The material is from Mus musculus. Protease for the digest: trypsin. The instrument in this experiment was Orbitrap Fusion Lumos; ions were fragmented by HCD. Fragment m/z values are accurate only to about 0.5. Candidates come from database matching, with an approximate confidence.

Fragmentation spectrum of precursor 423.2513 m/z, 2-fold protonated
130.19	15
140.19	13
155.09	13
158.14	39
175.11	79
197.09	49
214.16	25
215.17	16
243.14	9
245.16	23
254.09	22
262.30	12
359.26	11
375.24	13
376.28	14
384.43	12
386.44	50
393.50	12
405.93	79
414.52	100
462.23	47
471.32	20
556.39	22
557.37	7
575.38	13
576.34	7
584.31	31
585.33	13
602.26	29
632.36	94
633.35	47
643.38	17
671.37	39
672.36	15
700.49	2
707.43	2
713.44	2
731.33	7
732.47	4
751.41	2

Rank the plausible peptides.
#1 GRGLSLSR | 99%

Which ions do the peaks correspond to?
y(1) at 175.11, y(3) at 375.24, y(4) at 462.23, y(5) at 575.38, y(6) at 632.36, b(2) at 214.16, b(5) at 471.32, b(6) at 584.31, b(7) at 671.37, y(2)-NH3 at 245.16, b(2)-NH3 at 197.09, b(3)-NH3 at 254.09, a(3) at 243.14, a(6) at 556.39, a(7) at 643.38, prec-H2O^2 at 414.52, b(6) iso1 at 585.33, y(6) iso1 at 633.35, b(7) iso1 at 672.36

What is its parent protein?
Isoform 4 of Myelin basic protein (Mbp, P04370-4), residues 130 to 137 (not unique: other genes encoding it, 1).

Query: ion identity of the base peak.
The ion prec-H2O^2 gives the peak at m/z 414.52; it corresponds to the whole peptide after loss of water.

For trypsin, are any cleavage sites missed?
It contains 1, located after R2.